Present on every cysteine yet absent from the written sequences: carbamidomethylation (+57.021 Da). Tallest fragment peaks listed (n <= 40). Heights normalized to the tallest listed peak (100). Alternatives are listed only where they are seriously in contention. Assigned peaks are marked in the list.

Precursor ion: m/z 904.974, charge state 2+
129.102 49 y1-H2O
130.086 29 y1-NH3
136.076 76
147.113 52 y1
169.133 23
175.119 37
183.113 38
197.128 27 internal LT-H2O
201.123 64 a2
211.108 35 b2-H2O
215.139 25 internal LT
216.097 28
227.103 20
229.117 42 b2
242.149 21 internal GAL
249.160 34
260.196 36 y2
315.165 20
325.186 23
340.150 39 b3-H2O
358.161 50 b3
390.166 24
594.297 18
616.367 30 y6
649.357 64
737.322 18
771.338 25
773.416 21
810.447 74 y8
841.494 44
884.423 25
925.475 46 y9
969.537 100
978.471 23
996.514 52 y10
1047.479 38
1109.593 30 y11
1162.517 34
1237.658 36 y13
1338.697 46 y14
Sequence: EVELTGALADGHGAEVLK
Match confidence: 99%
PTMs: none | Bond coverage: 11 of 17 | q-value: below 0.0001 | Protein match: Protein kinase (A0A3Q0KIA3) | Residues: 195-212 | Order taken from the database: E1-V2, G6-A7, G11-H12, G13-V16

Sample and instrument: Source species: Schistosoma mansoni. Experimental condition: material: male posterior third (back end); time: adult, 45 days after mouse infection; sex: male. Digestion of the proteins employed trypsin.